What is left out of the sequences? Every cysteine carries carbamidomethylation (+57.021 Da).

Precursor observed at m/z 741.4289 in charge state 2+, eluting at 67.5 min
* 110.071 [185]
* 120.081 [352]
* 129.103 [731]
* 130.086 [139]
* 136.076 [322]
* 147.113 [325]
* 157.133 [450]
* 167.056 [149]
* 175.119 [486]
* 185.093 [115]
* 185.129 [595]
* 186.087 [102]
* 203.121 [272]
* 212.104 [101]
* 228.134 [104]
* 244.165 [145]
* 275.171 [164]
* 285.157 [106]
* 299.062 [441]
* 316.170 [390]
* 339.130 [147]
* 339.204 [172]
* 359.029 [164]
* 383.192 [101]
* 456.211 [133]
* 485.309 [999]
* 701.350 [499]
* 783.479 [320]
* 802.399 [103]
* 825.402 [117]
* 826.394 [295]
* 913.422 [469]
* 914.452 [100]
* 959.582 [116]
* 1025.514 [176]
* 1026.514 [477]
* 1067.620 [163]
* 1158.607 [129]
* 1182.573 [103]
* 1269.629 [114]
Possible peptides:
1) AIMVGQVGQIPIQK	very high
Share of listed intensity explained: 43%
Protein match: Single-stranded DNA-binding protein, mitochondrial (LOC101262086, A0A3Q7J8C8)
Protein's organism: Solanum lycopersicum
Neutral mass: 1480.843 Da
Residues the ladder does not order: A1-I2, G5-V7, G8-I10, P11-I12
Peak labels: [(485.309, "y4"), (129.103, "y1-H2O"), (185.129, "b2"), (157.133, "a2"), (316.170, "b3"), (147.113, "y1"), (783.479, "y7"), (339.204, "int QIP"), (275.171, "y2"), (1067.620, "y10"), (130.086, "y1-NH3"), (285.157, "int VGQ")]

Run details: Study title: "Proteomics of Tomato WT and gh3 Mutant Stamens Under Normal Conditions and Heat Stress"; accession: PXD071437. The material is from Solanum lycopersicum. Experimental condition: strain: Micro-Tom; material: stamens from 10 mm floral buds. The digest was prepared with trypsin. The instrument was Q Exactive.